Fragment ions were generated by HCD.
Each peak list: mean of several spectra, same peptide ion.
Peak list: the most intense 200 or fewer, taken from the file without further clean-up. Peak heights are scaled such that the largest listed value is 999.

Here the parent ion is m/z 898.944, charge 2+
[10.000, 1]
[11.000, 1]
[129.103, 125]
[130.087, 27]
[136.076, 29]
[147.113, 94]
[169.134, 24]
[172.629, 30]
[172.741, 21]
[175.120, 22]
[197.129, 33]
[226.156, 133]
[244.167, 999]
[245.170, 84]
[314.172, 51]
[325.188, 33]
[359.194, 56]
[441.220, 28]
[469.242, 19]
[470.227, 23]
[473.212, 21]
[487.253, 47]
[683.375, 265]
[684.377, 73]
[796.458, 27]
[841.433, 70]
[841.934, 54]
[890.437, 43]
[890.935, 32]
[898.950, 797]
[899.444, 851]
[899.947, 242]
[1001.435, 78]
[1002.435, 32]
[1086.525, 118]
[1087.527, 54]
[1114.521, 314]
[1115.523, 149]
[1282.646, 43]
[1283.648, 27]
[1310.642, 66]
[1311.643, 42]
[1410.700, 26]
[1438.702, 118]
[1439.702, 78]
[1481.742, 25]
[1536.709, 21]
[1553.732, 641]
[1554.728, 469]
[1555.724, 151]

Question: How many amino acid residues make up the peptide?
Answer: 15 amino acid residues.

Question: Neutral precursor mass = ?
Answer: 1795.873 Da, calculated as (m/z − 1.00728) × 2.

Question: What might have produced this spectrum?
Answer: DSNRYTTYIPVQDPK
P(correct): 99%

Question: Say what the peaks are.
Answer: [(129.103, "y1-H2O"), (130.087, "y1-NH3"), (136.076, "immonium Y"), (147.113, "y1"), (169.134, "internal-PV-CO"), (197.129, "internal-PV"), (226.156, "y2-H2O"), (244.167, "y2"), (245.170, "y2 13C"), (325.188, "internal-PVQ"), (359.194, "y3"), (469.242, "y4-H2O"), (470.227, "y4-NH3"), (473.212, "b4"), (487.253, "y4"), (683.375, "y6"), (684.377, "y6 13C"), (796.458, "y7"), (841.433, "y14++"), (841.934, "y14++ 13C"), (890.437, "precursor-NH3++"), (890.935, "precursor-NH3++ 13C"), (898.950, "precursor++"), (899.444, "precursor++ 13C"), (899.947, "precursor++ 13C2"), (1001.435, "b8"), (1002.435, "b8 13C"), (1086.525, "a9"), (1087.527, "a9 13C"), (1114.521, "b9"), (1115.523, "b9 13C"), (1282.646, "a11"), (1283.648, "a11 13C"), (1310.642, "b11"), (1311.643, "b11 13C"), (1410.700, "a12"), (1438.702, "b12"), (1439.702, "b12 13C"), (1536.709, "b13-NH3"), (1553.732, "b13"), (1554.728, "b13 13C"), (1555.724, "b13 13C2")]

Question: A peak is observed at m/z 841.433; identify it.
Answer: At m/z 841.433 the ion is y14++, which denotes the last 14 residues (SNRYTTYIPVQDPK), charge 2+.

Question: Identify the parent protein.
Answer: ATP-dependent zinc metalloprotease FtsH (ftsH, P0AAI3), residues 62 to 76.

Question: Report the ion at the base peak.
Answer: m/z 244.167 is y2: the last 2 residues (PK), charge 1+.

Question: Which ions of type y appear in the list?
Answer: y1, y2, y3, y4, y6, y7 and y14.